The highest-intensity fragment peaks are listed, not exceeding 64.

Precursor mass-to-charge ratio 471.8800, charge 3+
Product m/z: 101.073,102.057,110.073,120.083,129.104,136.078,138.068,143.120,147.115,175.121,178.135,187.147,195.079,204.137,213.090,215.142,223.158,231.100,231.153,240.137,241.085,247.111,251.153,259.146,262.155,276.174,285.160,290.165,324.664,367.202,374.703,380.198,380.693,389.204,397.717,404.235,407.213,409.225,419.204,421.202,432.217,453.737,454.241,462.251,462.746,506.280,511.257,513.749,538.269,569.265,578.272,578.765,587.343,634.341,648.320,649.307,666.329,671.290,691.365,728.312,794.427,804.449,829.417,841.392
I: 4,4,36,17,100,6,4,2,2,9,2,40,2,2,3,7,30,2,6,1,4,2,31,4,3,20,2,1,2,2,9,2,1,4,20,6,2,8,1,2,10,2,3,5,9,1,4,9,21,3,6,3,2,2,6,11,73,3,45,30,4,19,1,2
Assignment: EEEYDC(cam)VGTRR, probability 90%
Theoretical neutral mass: 1412.5990 Da; Share of listed intensity explained: 9%; Bond coverage: 5 of 10; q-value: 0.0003; Protein match: Glycosyltransferase family 2 protein (RAK27_08990, A0AAW9JZ54); Protein positions: 116-126; Neutral mass: 1412.618 Da; Residues whose order the peaks leave open: C6-R10
Peaks accounted for: y1 = 175.12, y6++ = 374.70, y7++ = 432.22, y8++ = 513.75, y9++ = 578.27, y9-H2O++ = 569.27, b2-H2O = 241.09, a1 = 102.06, a2 = 231.10, Y immonium = 136.08
Looks chimeric with: FKQEFSR (2+, m/z 471.25): y2 = 262.16, b2 = 276.17, b3 = 404.24, y3 = 409.23, y4 = 538.27, y5 = 666.33, y6 = 794.43

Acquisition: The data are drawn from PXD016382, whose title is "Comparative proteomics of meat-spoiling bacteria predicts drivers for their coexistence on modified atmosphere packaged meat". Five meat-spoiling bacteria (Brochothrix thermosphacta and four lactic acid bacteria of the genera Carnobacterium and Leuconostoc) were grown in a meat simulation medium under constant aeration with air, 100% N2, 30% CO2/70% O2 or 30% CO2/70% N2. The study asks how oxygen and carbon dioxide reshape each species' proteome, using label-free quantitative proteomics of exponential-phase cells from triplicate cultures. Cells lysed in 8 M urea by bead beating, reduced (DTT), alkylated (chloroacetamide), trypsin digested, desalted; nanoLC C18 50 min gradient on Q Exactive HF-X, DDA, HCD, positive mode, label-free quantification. Protease: trypsin. MS instrument: Q Exactive HF-X | fragmentation: HCD.